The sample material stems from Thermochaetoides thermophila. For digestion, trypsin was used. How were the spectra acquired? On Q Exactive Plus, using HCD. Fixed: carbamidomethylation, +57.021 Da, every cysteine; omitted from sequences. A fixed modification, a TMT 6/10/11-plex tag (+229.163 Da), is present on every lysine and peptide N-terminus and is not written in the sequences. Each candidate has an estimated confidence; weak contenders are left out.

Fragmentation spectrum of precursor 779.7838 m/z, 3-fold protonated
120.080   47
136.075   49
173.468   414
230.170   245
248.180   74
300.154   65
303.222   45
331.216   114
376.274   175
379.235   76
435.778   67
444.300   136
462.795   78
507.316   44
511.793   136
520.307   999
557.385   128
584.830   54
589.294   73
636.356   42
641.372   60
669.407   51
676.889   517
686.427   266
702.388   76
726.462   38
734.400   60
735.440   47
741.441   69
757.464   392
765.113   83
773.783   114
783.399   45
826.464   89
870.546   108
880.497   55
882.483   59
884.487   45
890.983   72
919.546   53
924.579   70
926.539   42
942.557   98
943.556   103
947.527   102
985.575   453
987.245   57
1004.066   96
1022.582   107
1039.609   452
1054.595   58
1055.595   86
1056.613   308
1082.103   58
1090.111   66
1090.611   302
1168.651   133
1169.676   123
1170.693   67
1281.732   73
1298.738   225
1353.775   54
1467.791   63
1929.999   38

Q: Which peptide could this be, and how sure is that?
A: TLLEAIDAIEPPKRPTD (0.99)

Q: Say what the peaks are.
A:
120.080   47 ?
136.075   49 ?
173.468   414 ?
230.170   245 tag ion
248.180   74 ?
300.154   65 int. AID
303.222   45 a(1)
331.216   114 b(1)
376.274   175 ?
379.235   76 ?
435.778   67 ?
444.300   136 b(2)
462.795   78 ?
507.316   44 ?
511.793   136 y(7)-NH3++
520.307   999 y(7)++
557.385   128 b(3)
584.830   54 y(8)++
589.294   73 ?
636.356   42 ?
641.372   60 y(9)++
669.407   51 ?
676.889   517 y(10)++
686.427   266 b(4)
702.388   76 ?
726.462   38 ?
734.400   60 y(11)++
735.440   47 ?
741.441   69 ?
757.464   392 b(5)
765.113   83 ?
773.783   114 prec-H2O+++
783.399   45 ?
826.464   89 y(13)++
870.546   108 b(6)
880.497   55 ?
882.483   59 ?
884.487   45 ?
890.983   72 y(14)++
919.546   53 ?
924.579   70 ?
926.539   42 ?
942.557   98 y(6)
943.556   103 y(6) iso1
947.527   102 y(15)++
985.575   453 b(7)
987.245   57 ?
1004.066   96 y(16)++
1022.582   107 y(7)-NH3
1039.609   452 y(7)
1054.595   58 ?
1055.595   86 ?
1056.613   308 b(8)
1082.103   58 ?
1090.111   66 ?
1090.611   302 ?
1168.651   133 y(8)
1169.676   123 ?
1170.693   67 ?
1281.732   73 y(9)
1298.738   225 b(10)
1353.775   54 ?
1467.791   63 y(11)
1929.999   38 ?

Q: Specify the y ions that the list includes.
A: y6, y7, y8, y9, y10, y11, y13, y14, y15 and y16.

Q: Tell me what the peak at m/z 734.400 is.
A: m/z 734.400 is y(11)++: the last 11 residues (DAIEPPKRPTD), charge 2+.

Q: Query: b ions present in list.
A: b1, b2, b3, b4, b5, b6, b7, b8 and b10.

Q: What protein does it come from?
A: Elongation factor 1-alpha (CTHT_0012210, G0S136, Chaetomium thermophilum), residues 226 to 242.